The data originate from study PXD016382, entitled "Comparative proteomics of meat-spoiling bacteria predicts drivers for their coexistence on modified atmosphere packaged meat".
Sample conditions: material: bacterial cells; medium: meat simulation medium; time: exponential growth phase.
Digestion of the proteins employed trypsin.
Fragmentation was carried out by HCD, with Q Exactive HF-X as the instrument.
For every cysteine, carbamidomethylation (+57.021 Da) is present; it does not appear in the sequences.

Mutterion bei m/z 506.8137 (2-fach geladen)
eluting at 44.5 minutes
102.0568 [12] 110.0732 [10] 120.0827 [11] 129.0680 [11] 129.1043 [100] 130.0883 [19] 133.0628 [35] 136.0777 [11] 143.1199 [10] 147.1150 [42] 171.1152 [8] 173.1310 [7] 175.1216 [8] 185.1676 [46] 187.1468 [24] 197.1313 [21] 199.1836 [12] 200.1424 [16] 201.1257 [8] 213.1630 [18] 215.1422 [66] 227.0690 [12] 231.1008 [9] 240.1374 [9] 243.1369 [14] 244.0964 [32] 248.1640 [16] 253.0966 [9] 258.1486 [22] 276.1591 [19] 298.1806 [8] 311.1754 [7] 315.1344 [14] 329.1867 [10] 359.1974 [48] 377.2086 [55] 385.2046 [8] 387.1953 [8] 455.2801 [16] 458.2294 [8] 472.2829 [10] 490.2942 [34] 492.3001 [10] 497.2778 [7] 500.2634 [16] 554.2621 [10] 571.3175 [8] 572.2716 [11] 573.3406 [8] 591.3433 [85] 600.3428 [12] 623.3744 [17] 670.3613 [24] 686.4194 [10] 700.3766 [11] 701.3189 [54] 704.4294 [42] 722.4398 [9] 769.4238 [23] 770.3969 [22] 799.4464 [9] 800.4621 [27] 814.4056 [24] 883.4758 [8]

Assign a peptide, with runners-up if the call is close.
IVSIAGIPDK
Assignment confidence: secure

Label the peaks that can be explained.
147.12: y1 +K, 359.20: y3 +PD, 472.28: y4 +I, 600.34: y6 +AG, 800.46: y8 +SI, 213.16: b2 +IV, 129.10: y1-18, 130.09: y1-17, 185.17: a2
Probably co-isolated: DQAKEEILTLTEK (3+), giving 244.10: b2, 276.16: y2, 315.13: b3, 377.21: y3, 490.29: y4, 572.27: b5, 591.34: y5, 701.32: b6, 704.43: y6, 814.41: b7